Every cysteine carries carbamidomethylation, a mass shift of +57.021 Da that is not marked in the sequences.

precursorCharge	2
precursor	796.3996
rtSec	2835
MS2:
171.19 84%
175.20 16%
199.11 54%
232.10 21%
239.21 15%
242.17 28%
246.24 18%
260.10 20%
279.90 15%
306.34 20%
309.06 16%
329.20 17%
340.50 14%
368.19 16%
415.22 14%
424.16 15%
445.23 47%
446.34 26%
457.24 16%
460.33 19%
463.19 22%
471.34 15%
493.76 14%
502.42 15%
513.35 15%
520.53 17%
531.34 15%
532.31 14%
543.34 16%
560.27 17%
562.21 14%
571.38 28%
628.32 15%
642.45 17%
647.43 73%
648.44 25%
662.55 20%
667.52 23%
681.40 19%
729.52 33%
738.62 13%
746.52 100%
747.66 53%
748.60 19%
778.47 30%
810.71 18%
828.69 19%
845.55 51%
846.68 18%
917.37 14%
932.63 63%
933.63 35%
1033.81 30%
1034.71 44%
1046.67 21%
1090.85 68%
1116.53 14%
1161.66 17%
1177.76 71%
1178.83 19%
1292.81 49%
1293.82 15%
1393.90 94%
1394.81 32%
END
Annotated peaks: {"y1": 175.20, "y2": 232.10, "y4": 445.23, "y5": 560.27, "y6": 647.43, "y7": 746.52, "y8": 845.55, "y9": 932.63, "y10": 1033.81, "y11": 1090.85, "y12": 1177.76, "y13": 1292.81, "y14": 1393.90, "b2": 199.11, "b4": 415.22, "b5": 502.42, "y5-NH3": 543.34, "b7-H2O": 642.45, "a2": 171.19, "a6": 531.34, "b8-H2O or y7-NH3": 729.52, "b9-H2O or y8-NH3": 828.69, "y6 13C": 648.44, "y7 13C": 747.66, "y9 13C": 933.63, "y12 13C": 1178.83, "y13 13C": 1293.82, "y14 13C": 1394.81}
Match: VVTDSGTSVVSDVNGR
Match confidence: 99%
PTMs: none; Calculated mass: 1590.7849 Da; Mass error: -0.2 ppm; Matched intensity: 63%; Cleavages seen: 13 of 15; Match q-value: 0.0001; Protein's organism: Deinococcus radiodurans; Observed mass: 1590.785 Da

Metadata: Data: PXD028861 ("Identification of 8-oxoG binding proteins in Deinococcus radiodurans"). Sample species: Deinococcus radiodurans R1 = ATCC 13939 = DSM 20539. The sample: strain: R1 (ATCC 13939); material: whole-cell lysate; genotype: wild type; treatment: 8-oxoG-modified RNA bait; medium: TGY; time: harvested at OD600 0.8; extract: RNA affinity pull-down eluate. The enzyme used for digestion was trypsin. Ion dissociation was performed by HCD. Fragment tolerance: 0.5 m/z.